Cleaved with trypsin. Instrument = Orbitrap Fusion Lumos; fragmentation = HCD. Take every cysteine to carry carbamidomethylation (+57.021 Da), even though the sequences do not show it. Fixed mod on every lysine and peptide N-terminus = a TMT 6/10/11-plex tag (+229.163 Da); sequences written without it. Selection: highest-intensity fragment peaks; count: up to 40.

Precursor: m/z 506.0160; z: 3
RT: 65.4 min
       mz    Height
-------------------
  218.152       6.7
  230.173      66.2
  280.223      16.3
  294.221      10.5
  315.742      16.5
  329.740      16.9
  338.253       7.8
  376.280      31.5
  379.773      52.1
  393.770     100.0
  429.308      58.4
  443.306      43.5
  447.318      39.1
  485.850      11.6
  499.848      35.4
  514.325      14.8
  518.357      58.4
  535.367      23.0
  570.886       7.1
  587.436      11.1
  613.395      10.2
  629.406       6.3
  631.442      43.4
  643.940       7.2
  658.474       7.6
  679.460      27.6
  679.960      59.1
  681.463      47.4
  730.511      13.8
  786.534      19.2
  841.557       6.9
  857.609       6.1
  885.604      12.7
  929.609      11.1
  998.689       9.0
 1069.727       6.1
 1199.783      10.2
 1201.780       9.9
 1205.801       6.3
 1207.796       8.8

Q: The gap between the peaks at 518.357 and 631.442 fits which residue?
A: The peaks are 113.085 apart, matching leucine or isoleucine (L/I) with residue mass 113.084.

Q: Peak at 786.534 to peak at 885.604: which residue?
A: The difference is 99.070, which corresponds to valine (V), residue mass 99.068.

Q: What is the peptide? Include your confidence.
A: KAQVLAAK
Estimated confidence: secure
Runners-up: -

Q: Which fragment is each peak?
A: tag ion (230.173) | b1++ (294.221) | b2++ (329.740) | y1 (376.280) | b3++ (393.770) | y2-H2O (429.308) | b4++ (443.306) | y2 (447.318) | b5++ (499.848) | y3 (518.357) | b6++ (535.367) | b7++ (570.886) | b1 (587.436) | y4 (631.442) | b2 (658.474) | y5 (730.511) | b3 (786.534) | a4 (857.609) | b4 (885.604) | y7 (929.609) | b5 (998.689) | b6 (1069.727)